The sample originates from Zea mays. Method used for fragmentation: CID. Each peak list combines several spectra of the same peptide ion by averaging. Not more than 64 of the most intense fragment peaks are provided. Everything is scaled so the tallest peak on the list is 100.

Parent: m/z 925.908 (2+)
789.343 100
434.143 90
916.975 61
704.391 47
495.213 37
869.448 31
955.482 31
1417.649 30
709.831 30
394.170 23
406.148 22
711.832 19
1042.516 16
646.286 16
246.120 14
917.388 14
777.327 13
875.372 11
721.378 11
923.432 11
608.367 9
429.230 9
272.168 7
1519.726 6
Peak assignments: y3+ at 394.170 | y4+ at 495.213 | y6+ at 721.378 | y8+ at 955.482 | y9+ at 1042.516 | y12+ at 1417.649 | y13++ at 789.343 | b3+ at 434.143 | a2+ at 246.120 | a3+ at 406.148 | parent-NH3++ at 917.388
Putative IDs:
- SWC[+57.0215]PYDSSFLLTC[+57.0215]SK, 99%
Mods: carbamidomethylation on C3 and carbamidomethylation on C13; Stretches of unproven order: S1-W2, P4-D6, S8-F9, C13-K15